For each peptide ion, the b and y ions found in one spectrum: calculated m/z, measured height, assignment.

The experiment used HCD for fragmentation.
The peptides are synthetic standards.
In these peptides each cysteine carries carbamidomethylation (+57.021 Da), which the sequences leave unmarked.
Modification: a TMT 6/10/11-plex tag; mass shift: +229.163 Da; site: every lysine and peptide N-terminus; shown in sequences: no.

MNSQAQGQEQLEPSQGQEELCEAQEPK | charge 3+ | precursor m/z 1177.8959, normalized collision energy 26
473.328 = 1000 "y2"
979.970 = 737 "y15(2+)"
1573.748 = 316 "b12"
602.371 = 237 "y3"
889.440 = 237 "b6"
801.467 = 211 "y5"
730.430 = 158 "y4"
1203.562 = 158 "b9"
930.509 = 132 "y6"
1090.540 = 132 "y7"
761.381 = 105 "b5"
1074.520 = 105 "b8"
1332.667 = 105 "y9"
1444.705 = 105 "b11"
690.344 = 79 "b4"
1331.621 = 79 "b10"
376.276 = 53 "y1"
946.461 = 53 "b7"
1044.491 = 53 "y16(2+)"
475.254 = 26 "b2"
823.898 = 26 "y12(2+)"
1461.709 = 26 "y10"

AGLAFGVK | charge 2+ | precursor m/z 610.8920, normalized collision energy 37
376.276 = 1000 "y1"
471.313 = 1000 "b3"
542.350 = 980 "b4"
532.366 = 910 "y3"
679.434 = 780 "y4"
750.471 = 700 "y5"
746.440 = 670 "b6"
358.229 = 660 "b2"
689.418 = 610 "b5"
301.207 = 560 "b1"
920.577 = 560 "y7"
845.508 = 500 "b7"
475.344 = 260 "y2"

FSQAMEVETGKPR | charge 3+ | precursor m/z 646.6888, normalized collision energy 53
592.329 = 1000 "b3"
377.239 = 730 "b1"
663.366 = 640 "b4"
175.119 = 620 "y1"
272.172 = 620 "y2"
464.271 = 620 "b2"
794.407 = 160 "b5"
923.449 = 90 "b6"
787.499 = 80 "y5"
394.253 = 60 "y5(2+)"
686.451 = 50 "y4"
916.541 = 40 "y6"
1015.610 = 40 "y7"
343.729 = 20 "y4(2+)"
1144.652 = 20 "y8"

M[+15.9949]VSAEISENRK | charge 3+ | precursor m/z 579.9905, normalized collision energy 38
323.714 = 1000 "y3(2+)"
488.293 = 700 "y6(2+)"
376.276 = 460 "y1"
681.383 = 380 "y10(2+)"
588.333 = 260 "y8(2+)"
631.849 = 260 "y9(2+)"
763.386 = 200 "b5"
377.206 = 120 "b1"
388.235 = 120 "y4(2+)"
634.343 = 100 "b4"
862.494 = 80 "y5"
431.751 = 60 "y5(2+)"
552.814 = 60 "y7(2+)"
476.274 = 40 "b2"
563.306 = 40 "b3"
646.420 = 40 "y3"
963.502 = 40 "b7"
975.578 = 40 "y6"
1262.690 = 40 "y9"
266.692 = 20 "y2(2+)"
1104.621 = 20 "y7"

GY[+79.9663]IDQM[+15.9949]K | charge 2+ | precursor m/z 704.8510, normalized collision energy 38
758.332 = 1000 "b4"
376.276 = 570 "y1"
530.221 = 300 "b2"
287.192 = 270 "b1"
651.370 = 250 "y3"
886.391 = 190 "b5"
643.305 = 180 "b3"
523.311 = 50 "y2"
766.397 = 40 "y4"
879.481 = 20 "y5"
1033.426 = 20 "b6"

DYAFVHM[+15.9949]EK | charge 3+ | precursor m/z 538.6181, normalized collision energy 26
825.434 = 1000 "b5"
395.210 = 800 "y4(2+)"
481.750 = 780 "b6(2+)"
652.354 = 550 "y3"
726.366 = 510 "b4"
505.318 = 450 "y2"
555.268 = 320 "b7(2+)"
376.276 = 190 "y1"
789.413 = 150 "y4"
579.298 = 140 "b3"
619.789 = 130 "b8(2+)"
444.744 = 90 "y5(2+)"
326.681 = 80 "y3(2+)"
962.493 = 60 "b6"
345.197 = 40 "b1"
635.329 = 40 "y8(2+)"
518.278 = 30 "y6(2+)"
888.481 = 20 "y5"

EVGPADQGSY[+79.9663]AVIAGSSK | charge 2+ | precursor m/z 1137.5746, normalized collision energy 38
359.213 = 1000 "b1"
798.419 = 750 "b6"
678.398 = 720 "y5"
458.281 = 630 "b2"
607.361 = 540 "y4"
515.303 = 500 "b3"
791.482 = 420 "y6"
376.276 = 340 "y1"
463.308 = 270 "y2"
550.340 = 180 "y3"
683.393 = 170 "b5"
890.551 = 150 "y7"
926.478 = 150 "b7"
961.588 = 150 "y8"
983.500 = 90 "b8"
1348.671 = 90 "y11"
612.355 = 70 "b4"
1070.532 = 70 "b9"
1384.598 = 70 "b11"
1483.667 = 70 "b12"
1204.618 = 50 "y9"
1596.751 = 50 "b13"
1291.650 = 30 "y10"
1313.561 = 30 "b10"
1591.757 = 30 "y13"
1816.868 = 30 "y16"
1759.847 = 10 "y15"